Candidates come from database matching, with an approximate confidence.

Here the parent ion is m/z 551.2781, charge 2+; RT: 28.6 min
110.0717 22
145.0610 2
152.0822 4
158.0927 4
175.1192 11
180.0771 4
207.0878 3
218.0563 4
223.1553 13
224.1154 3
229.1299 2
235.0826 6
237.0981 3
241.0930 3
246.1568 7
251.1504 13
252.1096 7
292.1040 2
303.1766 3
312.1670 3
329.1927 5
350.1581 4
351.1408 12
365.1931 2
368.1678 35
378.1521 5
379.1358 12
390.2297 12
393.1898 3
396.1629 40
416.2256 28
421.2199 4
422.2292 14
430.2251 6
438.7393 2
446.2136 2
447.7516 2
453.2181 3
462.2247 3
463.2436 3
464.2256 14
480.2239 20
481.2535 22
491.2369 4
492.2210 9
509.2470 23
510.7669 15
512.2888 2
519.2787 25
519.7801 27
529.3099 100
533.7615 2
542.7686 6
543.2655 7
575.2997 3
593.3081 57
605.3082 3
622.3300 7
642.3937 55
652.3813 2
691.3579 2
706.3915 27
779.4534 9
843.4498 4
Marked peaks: 110.0717 = Imm-H; 145.0610 = b2; 158.0927 = y1-17; 175.1192 = y1; 229.1299 = y2-17; 241.0930 = b3-18; 246.1568 = y2; 329.1927 = y3-64; 365.1931 = int NHI; 368.1678 = a4; 378.1521 = b4-18; 379.1358 = b4-17; 390.2297 = y7-64(2+); 393.1898 = y3; 396.1629 = b4; 416.2256 = y4-64; 422.2292 = y7(2+); 464.2256 = b9(2+); 480.2239 = y4; 481.2535 = a5; 491.2369 = b5-18; 492.2210 = b5-17; 509.2470 = b5; 519.2787 = p-64(2+); 519.7801 = p-64(2+) iso1; 529.3099 = y5-64; 542.7686 = p-17(2+); 543.2655 = p-17(2+) iso1; 575.2997 = y5-18; 593.3081 = y5; 605.3082 = b6-17; 622.3300 = b6; 642.3937 = y6-64; 691.3579 = b7-18; 706.3915 = y6; 779.4534 = y7-64; 843.4498 = y7
Peptide candidates:
1) SGNHILSM(+15.99)AR - near certain, 99%
Modified residues: oxidation on M8; Elemental formula: C44H76N16O15S; Calculated mass: 1100.5397 Da; Mass error: +1.8 ppm; Source protein: Copine-8 (CPNE8, Q86YQ8); Protein positions: 513-522; Measured neutral mass: 1100.542 Da; Residues the ladder does not order: S1-G2

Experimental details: The sample comes from Homo sapiens. The proteins underwent trypsin digestion. Fragmentation method: HCD.